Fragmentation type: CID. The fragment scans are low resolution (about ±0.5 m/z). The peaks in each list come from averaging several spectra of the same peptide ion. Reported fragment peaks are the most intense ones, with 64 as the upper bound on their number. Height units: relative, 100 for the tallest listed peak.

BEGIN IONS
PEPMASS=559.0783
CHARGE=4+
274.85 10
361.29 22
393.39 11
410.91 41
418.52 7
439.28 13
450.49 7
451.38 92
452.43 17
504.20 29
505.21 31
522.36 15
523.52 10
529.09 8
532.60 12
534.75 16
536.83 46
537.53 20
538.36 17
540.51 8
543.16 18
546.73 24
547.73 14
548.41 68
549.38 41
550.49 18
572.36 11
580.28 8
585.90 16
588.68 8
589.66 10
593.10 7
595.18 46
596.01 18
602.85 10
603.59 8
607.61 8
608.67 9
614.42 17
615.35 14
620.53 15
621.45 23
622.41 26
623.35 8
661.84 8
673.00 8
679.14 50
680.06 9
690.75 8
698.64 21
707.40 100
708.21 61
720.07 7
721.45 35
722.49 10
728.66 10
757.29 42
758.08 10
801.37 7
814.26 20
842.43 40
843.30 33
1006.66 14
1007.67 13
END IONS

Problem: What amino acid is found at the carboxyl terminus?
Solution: Lysine, i.e. K.

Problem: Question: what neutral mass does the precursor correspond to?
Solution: In daltons, 2232.284, from (m/z − 1.00728) × 4.

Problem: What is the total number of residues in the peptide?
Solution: It has 17 residues.

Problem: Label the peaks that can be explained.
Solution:
y12++: 707.40
y1: 451.38
y11++: 679.14
y13++ or b13++: 757.29
b15++: 842.43
b4: 721.45
b3: 622.41
y10++: 621.45
b14++: 814.26
y1 isotope: 452.43
b4 isotope: 722.49
b3 isotope: 623.35
y3: 607.61
y9++: 593.10
b12-H2O++: 720.07

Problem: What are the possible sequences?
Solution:
1. [iTRAQ8plex]-AFVVVGDGNGHVGLGVK[iTRAQ8plex]: high

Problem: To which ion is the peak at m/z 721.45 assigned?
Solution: Ion: b4. m/z: 721.45. Corresponds to the first 4 residues (AFVV), charge 1+.

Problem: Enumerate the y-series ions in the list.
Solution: y1, y3, y9, y10, y11 and y12.

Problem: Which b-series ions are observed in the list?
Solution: b3, b4, b14 and b15.

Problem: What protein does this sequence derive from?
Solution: Small ribosomal subunit protein uS5y/uS5u/uS5v (RPS2B, Q93VB8), residues 119 to 135; it is shared, with other genes numbering 2.